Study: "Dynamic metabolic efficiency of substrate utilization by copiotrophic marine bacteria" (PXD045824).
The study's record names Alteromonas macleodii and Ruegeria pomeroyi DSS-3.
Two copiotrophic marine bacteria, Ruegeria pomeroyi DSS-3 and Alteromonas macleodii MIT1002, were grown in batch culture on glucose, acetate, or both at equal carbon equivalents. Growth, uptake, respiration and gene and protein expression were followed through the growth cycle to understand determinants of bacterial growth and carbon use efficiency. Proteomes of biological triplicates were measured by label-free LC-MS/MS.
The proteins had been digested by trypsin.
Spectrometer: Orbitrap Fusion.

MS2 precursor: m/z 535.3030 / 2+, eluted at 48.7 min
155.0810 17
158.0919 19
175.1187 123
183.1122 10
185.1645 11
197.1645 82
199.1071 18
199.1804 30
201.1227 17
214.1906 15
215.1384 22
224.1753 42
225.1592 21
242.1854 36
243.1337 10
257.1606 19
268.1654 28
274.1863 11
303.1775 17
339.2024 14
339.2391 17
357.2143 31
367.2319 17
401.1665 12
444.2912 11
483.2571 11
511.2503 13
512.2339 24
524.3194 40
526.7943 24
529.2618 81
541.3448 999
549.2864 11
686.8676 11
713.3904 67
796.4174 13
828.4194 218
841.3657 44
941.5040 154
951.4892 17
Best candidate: KLDGDPGLVR
Probability correct: 99%
Modified residues: none; Chemical formula: C46H80N14O15; Precursor error: -1.2 ppm; Share of listed intensity explained: 86%; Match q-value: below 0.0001; Protein: Replication protein, putative (SPOA0303, Q5LKS6); Position in protein: 256-265; Stretches of unproven order: G4-D5, G7-L8
Ions assigned: y5 at 541.3448; y8 at 828.4194; y9 at 941.5040; y1 at 175.1187; b5 at 529.2618; y7 at 713.3904; b2-H2O at 224.1753; y5-NH3 at 524.3194; b2 at 242.1854; b3 at 357.2143; int. PGL at 268.1654; b5-NH3 at 512.2339; precursor-NH3(2+) at 526.7943; b2-NH3 at 225.1592; y1-NH3 at 158.0919; y2-NH3 at 257.1606; int. PGLV at 367.2319; int. PG at 155.0810; a2 at 214.1906; b3-H2O at 339.2024; b8 at 796.4174; b5-H2O at 511.2503; int. LDGD at 401.1665; y2 at 274.1863; y4 at 444.2912